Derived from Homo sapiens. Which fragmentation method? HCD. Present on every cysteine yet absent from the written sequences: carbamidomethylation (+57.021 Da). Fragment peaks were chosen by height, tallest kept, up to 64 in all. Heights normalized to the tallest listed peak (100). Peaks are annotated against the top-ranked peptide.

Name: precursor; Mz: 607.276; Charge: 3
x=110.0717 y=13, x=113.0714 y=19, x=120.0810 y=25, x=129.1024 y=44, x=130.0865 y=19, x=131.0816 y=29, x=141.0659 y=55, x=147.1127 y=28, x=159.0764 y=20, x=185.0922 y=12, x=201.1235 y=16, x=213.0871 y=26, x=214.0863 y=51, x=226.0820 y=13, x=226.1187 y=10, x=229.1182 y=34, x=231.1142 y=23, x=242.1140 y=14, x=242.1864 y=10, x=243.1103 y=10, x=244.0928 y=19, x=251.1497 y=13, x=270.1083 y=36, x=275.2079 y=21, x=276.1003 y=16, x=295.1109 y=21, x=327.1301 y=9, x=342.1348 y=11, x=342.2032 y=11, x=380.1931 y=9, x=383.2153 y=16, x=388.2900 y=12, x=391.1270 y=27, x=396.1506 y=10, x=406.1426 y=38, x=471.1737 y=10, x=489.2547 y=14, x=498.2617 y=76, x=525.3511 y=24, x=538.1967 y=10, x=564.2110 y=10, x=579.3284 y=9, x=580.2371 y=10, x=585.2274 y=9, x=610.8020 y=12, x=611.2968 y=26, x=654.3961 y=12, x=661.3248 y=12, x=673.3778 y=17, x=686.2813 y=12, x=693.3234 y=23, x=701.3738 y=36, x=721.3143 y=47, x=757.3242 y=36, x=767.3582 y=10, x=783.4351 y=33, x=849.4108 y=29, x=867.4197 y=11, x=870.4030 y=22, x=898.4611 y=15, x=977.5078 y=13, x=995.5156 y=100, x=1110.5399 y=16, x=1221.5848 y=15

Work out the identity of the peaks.
995.5156 = y8 | 498.2617 = y8^2+ | 141.0659 = b2-18 | 721.3143 = int. PDEEHL | 129.1024 = y1-18 | 270.1083 = b3-18 | 783.4351 = y6 | 131.0816 = a2 | 147.1127 = y1 | 391.1270 = int. M(ox)QD | 213.0871 = int. DP | 611.2968 = y10-17^2+ | 120.0810 = Imm-F | 525.3511 = y4 | 693.3234 = y11^2+ | 295.1109 = int. FM(ox) | 275.2079 = y2 | 159.0764 = b2 | 130.0865 = y1-17 | 244.0928 = int. QD | 276.1003 = int. M(ox)Q | 383.2153 = y6-18^2+ | 1110.5399 = y9 | 1221.5848 = y10-17 | 898.4611 = y7 | 489.2547 = y8-18^2+ | 977.5078 = y8-18 | 110.0717 = Imm-H | 251.1497 = int. HL | 654.3961 = y5 | 388.2900 = y3 | 610.8020 = y10-18^2+ | 185.0922 = int. DP-28 | 661.3248 = y11-64^2+ | 538.1967 = int. FM(ox)QD | 396.1506 = int. EEH | 242.1864 = int. LK | 471.1737 = int. PDEE | 564.2110 = b5-18 | 380.1931 = int. EHL

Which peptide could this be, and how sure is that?
GTEFM(ox)QDPDEEHLKK 0.99

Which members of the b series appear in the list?
b2.

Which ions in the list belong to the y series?
y1, y2, y3, y4, y5, y6, y7, y8, y9 and y11.

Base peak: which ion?
Ion y8 is the peak at m/z 995.5156: the last 8 residues (PDEEHLKK), charge 1+.